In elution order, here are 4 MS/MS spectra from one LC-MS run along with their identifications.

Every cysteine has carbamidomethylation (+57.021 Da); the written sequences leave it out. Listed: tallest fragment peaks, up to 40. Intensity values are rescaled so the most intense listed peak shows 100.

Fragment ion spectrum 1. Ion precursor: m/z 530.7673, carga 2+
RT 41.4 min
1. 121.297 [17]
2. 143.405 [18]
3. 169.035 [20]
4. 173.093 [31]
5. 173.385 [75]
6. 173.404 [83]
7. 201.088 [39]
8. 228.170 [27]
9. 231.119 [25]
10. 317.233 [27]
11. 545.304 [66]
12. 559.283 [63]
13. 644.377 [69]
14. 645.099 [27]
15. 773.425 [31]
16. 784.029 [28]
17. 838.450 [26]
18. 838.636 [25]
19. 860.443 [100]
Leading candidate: AESEVAALDR (90%)
Neutral mass: 1059.520 Da; Order taken from the database: A1-E2, A6-R10
Identified fragments: y8 at 860.443 | y6 at 644.377 | y5 at 545.304 | b2 at 201.088 | y7 at 773.425 | a2 at 173.093

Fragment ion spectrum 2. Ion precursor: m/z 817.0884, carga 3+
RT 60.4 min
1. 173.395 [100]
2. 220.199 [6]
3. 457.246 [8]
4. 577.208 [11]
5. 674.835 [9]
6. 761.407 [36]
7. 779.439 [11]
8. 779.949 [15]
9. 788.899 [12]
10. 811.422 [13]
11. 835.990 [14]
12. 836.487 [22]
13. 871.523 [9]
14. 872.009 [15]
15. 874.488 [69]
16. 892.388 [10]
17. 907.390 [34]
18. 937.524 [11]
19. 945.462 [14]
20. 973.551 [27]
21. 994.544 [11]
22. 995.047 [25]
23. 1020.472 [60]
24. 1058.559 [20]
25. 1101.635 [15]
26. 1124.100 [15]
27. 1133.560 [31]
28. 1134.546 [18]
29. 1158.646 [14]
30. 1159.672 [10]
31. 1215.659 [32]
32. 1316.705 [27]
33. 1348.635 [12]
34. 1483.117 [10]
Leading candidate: KAMMQDMAILTGGQVISEEVGLK (90%)
Neutral mass: 2448.243 Da; Order taken from the database: K1-A8, S17-K23
Identified fragments: y8 at 874.488 | b9 at 1020.472 | y7 at 761.407 | b8 at 907.390 | y12 at 1215.659 | b10 at 1133.560 | y9 at 973.551 | y13 at 1316.705 | y10 at 1101.635 | y11 at 1158.646 | precursor-NH3³⁺ at 811.422 | b13 at 1348.635 | b13²⁺ at 674.835

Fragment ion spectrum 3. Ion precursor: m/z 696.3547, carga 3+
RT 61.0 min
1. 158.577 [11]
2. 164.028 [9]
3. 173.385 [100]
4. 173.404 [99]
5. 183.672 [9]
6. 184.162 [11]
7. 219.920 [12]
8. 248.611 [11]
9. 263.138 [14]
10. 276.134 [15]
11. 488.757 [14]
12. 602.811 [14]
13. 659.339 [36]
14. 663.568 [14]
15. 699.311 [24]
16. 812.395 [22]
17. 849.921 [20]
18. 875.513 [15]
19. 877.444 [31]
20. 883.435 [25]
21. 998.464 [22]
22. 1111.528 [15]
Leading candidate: THPEDVVVVLDALTYAGCK (90%)
Neutral mass: 2086.042 Da; Order taken from the database: T1-V8, T14-K19
Identified fragments: b8 at 877.444 | y8 at 883.435 | y6 at 699.311 | y7 at 812.395 | y9 at 998.464 | y10 at 1111.528 | b9²⁺ at 488.757 | b11²⁺ at 602.811

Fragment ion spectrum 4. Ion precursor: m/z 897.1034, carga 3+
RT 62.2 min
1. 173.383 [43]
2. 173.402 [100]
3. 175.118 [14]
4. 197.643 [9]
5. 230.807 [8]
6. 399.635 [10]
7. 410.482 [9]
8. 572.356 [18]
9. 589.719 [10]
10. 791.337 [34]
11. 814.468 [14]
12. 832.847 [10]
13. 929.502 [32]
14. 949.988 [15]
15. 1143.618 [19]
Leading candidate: FGDVDAWPVCLASQDVDEIVQAVR (90%)
Neutral mass: 2688.288 Da; Order taken from the database: F1-W7, P8-Q14, D15-V16, E18-I19, V20-V23
Identified fragments: b7 at 791.337 | y8 at 929.502 | y10 at 1143.618 | y5 at 572.356 | y17²⁺ at 949.988 | y7 at 814.468 | y1 at 175.118

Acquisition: Derived from Ferrimicrobium acidiphilum DSM 19497. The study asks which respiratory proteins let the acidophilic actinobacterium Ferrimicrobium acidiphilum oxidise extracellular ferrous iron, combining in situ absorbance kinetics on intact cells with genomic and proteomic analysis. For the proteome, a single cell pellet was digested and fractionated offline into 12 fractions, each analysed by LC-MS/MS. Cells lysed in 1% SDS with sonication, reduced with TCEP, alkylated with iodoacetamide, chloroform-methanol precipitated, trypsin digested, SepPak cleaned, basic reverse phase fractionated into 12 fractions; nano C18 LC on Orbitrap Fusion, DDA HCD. Sample details: run type: fraction series; strain: DSM 19497; material: cells; fraction: basic reverse phase fraction 12. Peptides were produced with trypsin as the protease. The fragmentation method was HCD, and the measurements were made on Orbitrap Fusion.